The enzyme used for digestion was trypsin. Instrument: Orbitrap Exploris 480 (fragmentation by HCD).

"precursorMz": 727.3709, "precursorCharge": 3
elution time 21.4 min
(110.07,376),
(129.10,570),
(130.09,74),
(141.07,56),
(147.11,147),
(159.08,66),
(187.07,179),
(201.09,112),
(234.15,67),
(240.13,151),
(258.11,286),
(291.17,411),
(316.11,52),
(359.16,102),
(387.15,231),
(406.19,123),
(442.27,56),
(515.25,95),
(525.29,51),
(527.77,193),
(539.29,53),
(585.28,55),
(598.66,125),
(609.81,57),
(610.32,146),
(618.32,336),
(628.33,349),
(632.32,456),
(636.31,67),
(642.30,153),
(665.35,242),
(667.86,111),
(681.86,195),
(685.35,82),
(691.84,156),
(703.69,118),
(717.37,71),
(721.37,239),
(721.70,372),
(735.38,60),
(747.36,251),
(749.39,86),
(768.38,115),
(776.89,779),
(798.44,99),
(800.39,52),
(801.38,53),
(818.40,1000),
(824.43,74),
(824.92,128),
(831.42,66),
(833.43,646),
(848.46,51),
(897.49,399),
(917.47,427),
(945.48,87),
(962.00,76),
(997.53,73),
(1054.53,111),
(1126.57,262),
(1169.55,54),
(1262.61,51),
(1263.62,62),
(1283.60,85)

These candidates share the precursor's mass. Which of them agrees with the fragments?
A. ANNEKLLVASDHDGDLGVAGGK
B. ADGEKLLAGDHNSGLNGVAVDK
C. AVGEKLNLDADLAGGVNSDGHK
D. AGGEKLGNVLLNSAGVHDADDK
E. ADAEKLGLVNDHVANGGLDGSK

E, ADAEKLGLVNDHVANGGLDGSK. In terms of matched b and y ions, the counts are 1 for A, 5 for B, 6 for C, 1 for D and 31 for E.

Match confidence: 0.99
Peak annotations: {"818.40": "y9", "776.89": "y16++", "833.43": "y17++", "129.10": "y1-H2O", "632.32": "b12++", "917.47": "y10", "291.17": "y3", "110.07": "H immonium", "721.70": "prec-NH3+++", "628.33": "b6", "258.11": "b3", "1126.57": "b11", "747.36": "y8", "665.35": "y20+++", "721.37": "prec-H2O+++", "387.15": "b4", "681.86": "b13++", "527.77": "y11++", "187.07": "b2", "691.84": "y14++", "642.30": "y13++", "147.11": "y1", "610.32": "b6-H2O", "824.92": "y17-NH3++", "406.19": "y4", "703.69": "y21+++", "201.09": "int. AE", "1054.53": "y11", "359.16": "a4", "798.44": "b8", "515.25": "b5", "945.48": "b19++", "1283.60": "y13", "685.35": "b7", "962.00": "y19++", "824.43": "y17-H2O++", "130.09": "y1-NH3", "997.53": "y20++", "717.37": "b14++", "234.15": "y2", "831.42": "b17++", "159.08": "a2", "442.27": "int. AEKL", "585.28": "y12++", "1169.55": "y12", "801.38": "y9-NH3", "316.11": "int. DAE", "800.39": "y9-H2O"}